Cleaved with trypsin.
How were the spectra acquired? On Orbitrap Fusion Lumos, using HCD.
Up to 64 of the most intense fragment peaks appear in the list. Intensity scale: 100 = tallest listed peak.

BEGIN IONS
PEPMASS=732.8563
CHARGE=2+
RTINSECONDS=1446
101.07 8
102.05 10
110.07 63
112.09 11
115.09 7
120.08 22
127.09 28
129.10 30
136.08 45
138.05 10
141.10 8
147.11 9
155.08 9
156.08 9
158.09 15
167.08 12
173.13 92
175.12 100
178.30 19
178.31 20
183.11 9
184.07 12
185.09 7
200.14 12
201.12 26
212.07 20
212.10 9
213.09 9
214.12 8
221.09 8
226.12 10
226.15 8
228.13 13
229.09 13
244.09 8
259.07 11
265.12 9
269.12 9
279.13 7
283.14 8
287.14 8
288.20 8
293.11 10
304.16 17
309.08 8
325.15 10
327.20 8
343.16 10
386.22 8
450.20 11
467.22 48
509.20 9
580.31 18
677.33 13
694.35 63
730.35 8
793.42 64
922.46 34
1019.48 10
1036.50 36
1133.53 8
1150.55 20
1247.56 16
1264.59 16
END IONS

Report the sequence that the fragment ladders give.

The precursor is at m/z 732.8563, its charge is 2+, and its neutral mass is 1463.698 Da.

The y series is read from the C-terminus and starts from water plus a proton (19.018):
y1 175.12: +156.10 = R
y2 304.16: +129.04 = E
y3 467.22: +163.06 = Y
y4 580.31: +113.09 = L/I
y5 694.35: +114.04 = N
y6 793.42: +99.07 = V
y7 922.46: +129.04 = E
y8 1036.50: +114.04 = N
y9 1150.55: +114.05 = N
y10 1264.59: +114.04 = N
The last y ion falls 200.12 short of MH+, which corresponds to maybe L/I + S, or T + V; order not shown

The steps fix <gap 200.12>NNNEVNLYER, where a mass stands for residues that they leave open. L = Leu or Ile.

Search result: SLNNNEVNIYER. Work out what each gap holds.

200.12: SL, 200.116 by calculation
The peptide's calculated mass is 1463.700 Da.

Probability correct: 99%
Assignments:
m/z 102.05: imm. E
m/z 112.09: imm. R-NH3
m/z 136.08: imm. Y
m/z 158.09: y(1)-NH3
m/z 173.13: a(2)
m/z 175.12: y(1)
m/z 183.11: b(2)-H2O
m/z 200.14: LN-CO internal
m/z 201.12: b(2)
m/z 214.12: VN internal
m/z 228.13: LN internal
m/z 229.09: NN internal
m/z 244.09: NE internal
m/z 265.12: YE-CO internal
m/z 287.14: y(2)-NH3
m/z 293.11: YE internal
m/z 304.16: y(2)
m/z 325.15: NEV-H2O internal
m/z 327.20: VNI internal
m/z 343.16: NEV internal
m/z 450.20: y(3)-NH3
m/z 467.22: y(3)
m/z 580.31: y(4)
m/z 677.33: y(5)-NH3
m/z 694.35: y(5)
m/z 793.42: y(6)
m/z 922.46: y(7)
m/z 1019.48: y(8)-NH3
m/z 1036.50: y(8)
m/z 1133.53: y(9)-NH3
m/z 1150.55: y(9)
m/z 1247.56: y(10)-NH3
m/z 1264.59: y(10)